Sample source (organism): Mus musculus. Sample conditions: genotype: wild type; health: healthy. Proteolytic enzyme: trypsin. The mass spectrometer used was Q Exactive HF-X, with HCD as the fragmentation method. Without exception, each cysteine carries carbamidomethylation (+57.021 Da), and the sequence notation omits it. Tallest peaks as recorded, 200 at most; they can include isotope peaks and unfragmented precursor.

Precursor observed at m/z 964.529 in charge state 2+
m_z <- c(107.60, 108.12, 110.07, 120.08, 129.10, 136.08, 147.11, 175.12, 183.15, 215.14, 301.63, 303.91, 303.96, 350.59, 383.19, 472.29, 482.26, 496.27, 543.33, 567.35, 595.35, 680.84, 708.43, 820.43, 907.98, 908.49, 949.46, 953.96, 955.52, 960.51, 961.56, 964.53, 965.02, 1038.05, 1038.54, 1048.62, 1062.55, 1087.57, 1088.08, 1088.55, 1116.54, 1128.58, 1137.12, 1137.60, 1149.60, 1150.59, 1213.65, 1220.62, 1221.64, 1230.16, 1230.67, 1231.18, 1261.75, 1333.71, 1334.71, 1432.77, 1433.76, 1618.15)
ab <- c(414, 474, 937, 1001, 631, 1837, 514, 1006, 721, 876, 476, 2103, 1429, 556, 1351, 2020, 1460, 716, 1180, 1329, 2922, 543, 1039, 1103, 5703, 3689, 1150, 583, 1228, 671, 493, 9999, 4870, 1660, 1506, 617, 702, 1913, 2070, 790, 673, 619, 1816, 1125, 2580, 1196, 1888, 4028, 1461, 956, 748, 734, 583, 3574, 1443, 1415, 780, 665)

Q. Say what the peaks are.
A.
ion	m/z
y1 +R	175.12
y4 +PLS	472.29
y5 +A	543.33
y7 +NY	820.43
y8 +E	949.46
y9 +L	1062.55
y10 +S	1149.60
y11 +A	1220.62
y12 +I	1333.71
y13 +V	1432.77
y17++	907.98
b4	383.19
b5 +L	496.27
b6 +V	595.35
b7 +I	708.43
b10-H2O	961.56
a2	183.15
a6	567.35
prec-H2O++	955.52
prec++	964.53
int(PN(+0.98)GLV)	482.26
imm(Y)	136.08
y17++ isotope	908.49
prec++ isotope	965.02
y12 isotope	1334.71
y13 isotope	1433.76

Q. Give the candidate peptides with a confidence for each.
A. LPN(+0.98)GLVIASLENYAPLSR
Est. probability: 0.95

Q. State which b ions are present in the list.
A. b4, b5, b6 and b7.

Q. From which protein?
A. Cytochrome b-c1 complex subunit 2, mitochondrial (Uqcrc2, Q9DB77), residues 43 to 60.

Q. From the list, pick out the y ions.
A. y1, y4, y5, y7, y8, y9, y10, y11, y12, y13 and y17.

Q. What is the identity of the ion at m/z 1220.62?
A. That peak, m/z 1220.62, is y11: the last 11 residues (ASLENYAPLSR), charge 1+.